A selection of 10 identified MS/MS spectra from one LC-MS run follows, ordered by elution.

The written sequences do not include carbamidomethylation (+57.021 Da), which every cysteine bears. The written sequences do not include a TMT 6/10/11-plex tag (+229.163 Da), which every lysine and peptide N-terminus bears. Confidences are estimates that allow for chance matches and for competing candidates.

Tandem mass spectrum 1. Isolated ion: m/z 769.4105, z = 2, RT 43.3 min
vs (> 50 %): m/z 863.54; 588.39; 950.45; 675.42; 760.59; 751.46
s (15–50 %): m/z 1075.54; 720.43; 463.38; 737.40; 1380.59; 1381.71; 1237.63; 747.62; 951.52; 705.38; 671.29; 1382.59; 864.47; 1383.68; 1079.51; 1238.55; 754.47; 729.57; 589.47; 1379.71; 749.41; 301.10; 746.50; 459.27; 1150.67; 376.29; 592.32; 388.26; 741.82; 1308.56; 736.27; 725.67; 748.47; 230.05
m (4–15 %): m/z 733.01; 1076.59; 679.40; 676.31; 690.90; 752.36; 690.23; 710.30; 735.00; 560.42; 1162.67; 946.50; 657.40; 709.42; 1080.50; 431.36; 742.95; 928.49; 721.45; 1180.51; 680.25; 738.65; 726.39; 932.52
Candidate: ASAESPSSESK [confident, 99%]
Theoretical neutral mass: 1536.8037 Da
Explained intensity: 59%
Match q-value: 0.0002
Assignments:
376.29,y1 +K
463.38,y2 +S
592.32,y3 +E
679.40,y4 +S
863.54,y6 +PS
950.45,y7 +S
1079.51,y8 +E
1150.67,y9 +A
1237.63,y10 +S
301.10,b1 +A
388.26,b2 +S
459.27,b3 +A
588.39,b4 +E
675.42,b5 +S
946.50,b8 +PSS
1075.54,b9 +E
1162.67,b10 +S
749.41,y5-NH3
932.52,y7-H2O
657.40,b5-H2O
754.47,b6-H2O
928.49,b8-H2O
431.36,a3
560.42,a4
760.59,precursor-H2O++
589.47,b4 13C
676.31,b5 13C
864.47,y6 13C
951.52,y7 13C
1076.59,b9 13C
1080.50,y8 13C
1238.55,y10 13C

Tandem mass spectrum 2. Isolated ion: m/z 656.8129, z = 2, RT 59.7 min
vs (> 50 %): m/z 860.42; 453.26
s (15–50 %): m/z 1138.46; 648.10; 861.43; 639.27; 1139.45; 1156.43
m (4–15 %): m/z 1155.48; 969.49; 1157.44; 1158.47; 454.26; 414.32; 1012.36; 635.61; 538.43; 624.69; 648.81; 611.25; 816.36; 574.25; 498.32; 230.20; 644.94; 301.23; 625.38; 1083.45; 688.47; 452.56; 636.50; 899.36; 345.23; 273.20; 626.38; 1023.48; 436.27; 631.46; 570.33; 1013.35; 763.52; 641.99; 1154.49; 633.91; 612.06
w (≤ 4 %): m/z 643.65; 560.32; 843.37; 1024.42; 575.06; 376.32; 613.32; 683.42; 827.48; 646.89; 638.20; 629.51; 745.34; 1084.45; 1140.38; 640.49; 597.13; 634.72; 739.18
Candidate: ALCNGDYDR [confident, 99%]
Theoretical neutral mass: 1311.6080 Da
Explained intensity: 57%
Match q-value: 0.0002
Assignments:
453.26,y3 +YDR
625.38,y5 +GD
899.36,y7 +CN
1012.36,y8 +L
301.23,b1 +A
414.32,b2 +L
574.25,b3 +C
688.47,b4 +N
745.34,b5 +G
860.42,b6 +D
1023.48,b7 +Y
1138.46,b8 +D
843.37,b6-NH3
648.10,precursor-H2O++
454.26,y3 13C
575.06,b3 13C
861.43,b6 13C
1013.35,y8 13C
1024.42,b7 13C
1139.45,b8 13C

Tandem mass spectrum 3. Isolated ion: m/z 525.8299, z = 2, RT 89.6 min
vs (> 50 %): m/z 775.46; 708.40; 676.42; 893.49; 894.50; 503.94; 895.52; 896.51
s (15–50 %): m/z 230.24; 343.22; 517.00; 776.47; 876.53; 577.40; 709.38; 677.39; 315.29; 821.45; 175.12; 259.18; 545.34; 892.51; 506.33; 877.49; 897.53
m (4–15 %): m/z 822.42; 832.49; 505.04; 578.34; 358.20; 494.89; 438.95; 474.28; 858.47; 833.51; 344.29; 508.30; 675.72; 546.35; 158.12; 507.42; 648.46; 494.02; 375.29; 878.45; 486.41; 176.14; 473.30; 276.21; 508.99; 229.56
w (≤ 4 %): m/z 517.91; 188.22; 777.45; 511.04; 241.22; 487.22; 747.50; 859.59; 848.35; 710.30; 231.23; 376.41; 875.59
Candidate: LYAVVTR [confident, 99%]
Theoretical neutral mass: 1049.6436 Da
Explained intensity: 58%
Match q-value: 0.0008
Assignments:
175.12,y1 +R
276.21,y2 +T
375.29,y3 +V
474.28,y4 +V
545.34,y5 +A
708.40,y6 +Y
343.22,b1 +L
506.33,b2 +Y
577.40,b3 +A
676.42,b4 +V
775.46,b5 +V
876.53,b6 +T
158.12,y1-NH3
259.18,y2-NH3
358.20,y3-NH3
858.47,b6-H2O
315.29,a1
648.46,a4
747.50,a5
517.00,precursor-H2O++
507.42,b2 13C
546.35,y5 13C
578.34,b3 13C
677.39,b4 13C
709.38,y6 13C
776.47,b5 13C
859.59,b6-H2O 13C
877.49,b6 13C

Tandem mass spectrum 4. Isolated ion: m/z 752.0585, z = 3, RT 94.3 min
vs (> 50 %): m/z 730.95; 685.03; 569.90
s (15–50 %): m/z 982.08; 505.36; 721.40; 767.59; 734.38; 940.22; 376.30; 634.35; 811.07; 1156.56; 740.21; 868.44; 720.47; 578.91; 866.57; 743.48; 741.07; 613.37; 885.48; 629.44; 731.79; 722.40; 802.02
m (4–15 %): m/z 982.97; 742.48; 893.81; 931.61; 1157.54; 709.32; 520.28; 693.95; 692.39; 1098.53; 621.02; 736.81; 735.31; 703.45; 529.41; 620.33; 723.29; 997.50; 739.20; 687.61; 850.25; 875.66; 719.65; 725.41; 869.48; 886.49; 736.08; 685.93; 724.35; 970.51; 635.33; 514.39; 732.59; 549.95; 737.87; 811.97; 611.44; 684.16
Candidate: GQVVENNSVTEFSEEK [confident, 99%]
Theoretical neutral mass: 2253.1531 Da
Explained intensity: 56%
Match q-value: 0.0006
Assignments:
376.30,y1 +K
505.36,y2 +E
634.35,y3 +E
721.40,y4 +S
868.44,y5 +F
997.50,y6 +E
1098.53,y7 +T
549.95,y7++
514.39,b3 +GQV
613.37,b4 +V
742.48,b5 +E
970.51,b7 +NN
529.41,b8++ +S
1156.56,b9 +V
578.91,b9++
629.44,b10++ +T
693.95,b11++ +E
767.59,b12++ +F
811.07,b13++ +S
875.66,b14++ +E
940.22,b15++ +E
725.41,b5-NH3
520.28,b8-H2O++
569.90,b9-H2O++
620.33,b10-H2O++
685.03,b11-H2O++
802.02,b13-H2O++
866.57,b14-H2O++
635.33,y3 13C
722.40,y4 13C
869.48,y5 13C
1157.54,b9 13C

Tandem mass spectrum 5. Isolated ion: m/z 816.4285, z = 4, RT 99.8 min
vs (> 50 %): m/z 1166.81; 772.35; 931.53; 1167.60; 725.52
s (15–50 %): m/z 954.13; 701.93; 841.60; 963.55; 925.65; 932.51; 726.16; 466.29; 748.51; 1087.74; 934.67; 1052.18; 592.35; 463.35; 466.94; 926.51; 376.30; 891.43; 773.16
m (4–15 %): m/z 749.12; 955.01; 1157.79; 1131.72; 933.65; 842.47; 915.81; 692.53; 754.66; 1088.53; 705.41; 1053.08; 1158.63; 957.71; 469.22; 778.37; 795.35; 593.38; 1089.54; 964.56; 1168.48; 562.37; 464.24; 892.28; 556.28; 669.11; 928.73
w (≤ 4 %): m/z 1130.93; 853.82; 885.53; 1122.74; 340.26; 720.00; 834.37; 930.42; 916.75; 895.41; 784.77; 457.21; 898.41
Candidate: SEEETSPLVTHQNPAGPVASAPELESK [confident, 99%]
Theoretical neutral mass: 3261.6771 Da
Explained intensity: 44%
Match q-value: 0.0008
Assignments:
376.30,y1 +K
463.35,y2 +S
592.35,y3 +E
705.41,y4 +L
834.37,y5 +E
931.53,y6 +P
466.29,y6++
841.60,b13++
925.65,b15++ +PA
954.13,b16++ +G
1052.18,b18++ +PV
1087.74,b19++ +A
1166.81,b21++ +SA
1157.79,b21-H2O++
464.24,y2 13C
593.38,y3 13C
932.51,y6 13C

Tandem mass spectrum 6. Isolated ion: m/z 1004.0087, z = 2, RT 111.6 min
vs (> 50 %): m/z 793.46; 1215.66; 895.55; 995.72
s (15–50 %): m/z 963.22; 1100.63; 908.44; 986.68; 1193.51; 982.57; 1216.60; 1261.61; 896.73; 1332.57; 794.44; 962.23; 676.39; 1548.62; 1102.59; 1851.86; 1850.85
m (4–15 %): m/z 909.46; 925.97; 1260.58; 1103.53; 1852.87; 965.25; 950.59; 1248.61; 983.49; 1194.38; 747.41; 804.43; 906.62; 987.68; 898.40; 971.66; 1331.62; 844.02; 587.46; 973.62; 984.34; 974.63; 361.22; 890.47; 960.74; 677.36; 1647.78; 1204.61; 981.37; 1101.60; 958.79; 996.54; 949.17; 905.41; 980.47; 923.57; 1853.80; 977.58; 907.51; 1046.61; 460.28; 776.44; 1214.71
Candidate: MVSEAGTGFCFNTK [fairly confident, 90%]
Theoretical neutral mass: 2006.0007 Da
Explained intensity: 13%
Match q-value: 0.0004
Assignments:
898.40,y5
1102.59,y7 +GF
1260.58,y9 +GT
1331.62,y10 +A
361.22,b1 +M
676.39,b4 +VSE
747.41,b5 +A
804.43,b6 +G
905.41,b7 +T
962.23,b8 +G
776.44,a6
677.36,b4 13C
1103.53,y7 13C

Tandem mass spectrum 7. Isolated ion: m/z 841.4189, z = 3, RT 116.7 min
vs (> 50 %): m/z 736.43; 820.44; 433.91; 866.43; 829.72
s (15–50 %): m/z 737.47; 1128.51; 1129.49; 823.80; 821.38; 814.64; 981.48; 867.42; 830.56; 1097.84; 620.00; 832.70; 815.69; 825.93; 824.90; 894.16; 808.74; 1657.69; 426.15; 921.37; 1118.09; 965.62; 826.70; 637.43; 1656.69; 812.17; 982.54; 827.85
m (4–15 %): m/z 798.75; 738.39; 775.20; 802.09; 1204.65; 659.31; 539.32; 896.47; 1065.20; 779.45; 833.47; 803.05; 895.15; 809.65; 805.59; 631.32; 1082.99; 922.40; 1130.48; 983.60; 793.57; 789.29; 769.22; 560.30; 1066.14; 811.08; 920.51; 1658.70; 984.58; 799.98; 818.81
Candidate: YIMVPSGNM[+15.9949]GVFDPTEIHNR [confident, 99%]
Theoretical neutral mass: 2521.2297 Da
Explained intensity: 39%
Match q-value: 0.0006
Assignments:
426.15,y3 +HNR
539.32,y4 +I
866.43,y7 +PTE
433.91,y7++
981.48,y8 +D
1128.51,y9 +F
802.09,y14++
894.16,y16++ +PS
637.43,b3 +YIM
736.43,b4 +V
920.51,b6 +PS
1656.69,b13
737.47,b4 13C
867.42,y7 13C
982.54,y8 13C
1129.49,y9 13C
1657.69,b13 13C

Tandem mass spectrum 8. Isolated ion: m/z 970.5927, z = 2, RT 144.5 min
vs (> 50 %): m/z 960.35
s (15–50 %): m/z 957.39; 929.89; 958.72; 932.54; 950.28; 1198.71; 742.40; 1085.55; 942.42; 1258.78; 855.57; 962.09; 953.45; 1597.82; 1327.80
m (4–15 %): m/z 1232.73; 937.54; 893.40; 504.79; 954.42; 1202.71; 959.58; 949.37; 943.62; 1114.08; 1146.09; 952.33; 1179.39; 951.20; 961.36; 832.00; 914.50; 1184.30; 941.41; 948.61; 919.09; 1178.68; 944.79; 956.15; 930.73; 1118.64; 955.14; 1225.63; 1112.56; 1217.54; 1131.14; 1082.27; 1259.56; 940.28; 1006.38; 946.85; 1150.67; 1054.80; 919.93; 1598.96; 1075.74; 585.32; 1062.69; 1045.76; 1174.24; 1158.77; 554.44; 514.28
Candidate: IGNVEISQVTIVGIIR [fairly confident, 90%]
Theoretical neutral mass: 1939.1669 Da
Explained intensity: 19%
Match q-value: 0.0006
Assignments:
1085.55,y10
1198.71,y11 +I
1327.80,y12 +E
1597.82,y15 +GNV
514.28,b3 +IGN
742.40,b5 +VE
855.57,b6 +I
942.42,b7 +S
585.32,a4
914.50,a7
943.62,b7 13C
1598.96,y15 13C

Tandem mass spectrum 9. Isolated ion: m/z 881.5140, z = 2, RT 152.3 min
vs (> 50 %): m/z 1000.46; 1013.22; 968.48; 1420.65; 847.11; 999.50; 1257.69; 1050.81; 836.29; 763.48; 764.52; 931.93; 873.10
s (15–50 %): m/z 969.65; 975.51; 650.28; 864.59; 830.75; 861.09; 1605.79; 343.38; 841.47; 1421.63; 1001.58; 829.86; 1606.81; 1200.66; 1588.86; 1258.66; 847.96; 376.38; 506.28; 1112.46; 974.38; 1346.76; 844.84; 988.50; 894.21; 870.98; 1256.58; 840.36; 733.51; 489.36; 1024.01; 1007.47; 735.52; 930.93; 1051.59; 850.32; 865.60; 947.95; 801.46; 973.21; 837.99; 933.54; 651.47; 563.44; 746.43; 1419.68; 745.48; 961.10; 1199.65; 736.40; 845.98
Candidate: LYGSLPLCVLLER [fairly confident, 90%]
Theoretical neutral mass: 1761.0062 Da
Explained intensity: 18%
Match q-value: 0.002
Assignments:
999.50,y8
1112.46,y9 +L
1199.65,y10 +S
1256.58,y11 +G
1419.68,y12 +Y
343.38,b1 +L
506.28,b2 +Y
563.44,b3 +G
650.28,b4 +S
763.48,b5 +L
745.48,b5-H2O
735.52,a5
651.47,b4 13C

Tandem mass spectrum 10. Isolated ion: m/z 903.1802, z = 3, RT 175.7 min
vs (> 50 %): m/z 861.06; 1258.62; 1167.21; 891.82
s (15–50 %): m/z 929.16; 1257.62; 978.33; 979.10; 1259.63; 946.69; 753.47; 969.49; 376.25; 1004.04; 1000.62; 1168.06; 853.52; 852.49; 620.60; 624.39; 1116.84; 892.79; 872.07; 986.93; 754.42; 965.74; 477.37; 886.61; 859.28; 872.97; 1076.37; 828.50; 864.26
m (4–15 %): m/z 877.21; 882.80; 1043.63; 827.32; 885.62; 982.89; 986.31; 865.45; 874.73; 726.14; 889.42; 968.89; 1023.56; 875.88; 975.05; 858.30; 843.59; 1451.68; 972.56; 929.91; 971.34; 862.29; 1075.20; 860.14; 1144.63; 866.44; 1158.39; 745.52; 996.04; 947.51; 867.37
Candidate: LMISAGQLTLPMEAGLVEFTK [confident, 99%]
Theoretical neutral mass: 2706.5106 Da
Explained intensity: 25%
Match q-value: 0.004
Assignments:
376.25,y1 +K
477.37,y2 +T
624.39,y3 +F
753.47,y4 +E
852.49,y5 +V
726.14,y11++
889.42,y14++ +LTL
745.52,b5
1043.63,b8 +GQL
1144.63,b9 +T
1257.62,b10 +L
843.59,b14++
872.07,b15++ +G
978.33,b17++ +LV
620.60,b10-H2O++
754.42,y4 13C

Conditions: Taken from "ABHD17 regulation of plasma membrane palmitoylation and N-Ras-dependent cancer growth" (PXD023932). The sample was obtained from Homo sapiens. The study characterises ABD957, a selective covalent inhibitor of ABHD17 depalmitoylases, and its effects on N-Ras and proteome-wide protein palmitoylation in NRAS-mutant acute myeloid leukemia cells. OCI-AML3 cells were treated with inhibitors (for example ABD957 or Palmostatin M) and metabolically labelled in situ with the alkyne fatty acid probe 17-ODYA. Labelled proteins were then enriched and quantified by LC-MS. The protein sample was treated with trypsin for digestion. Fragmentation technique: CID. Fragment masses are of low resolution, good to about 0.5 m/z.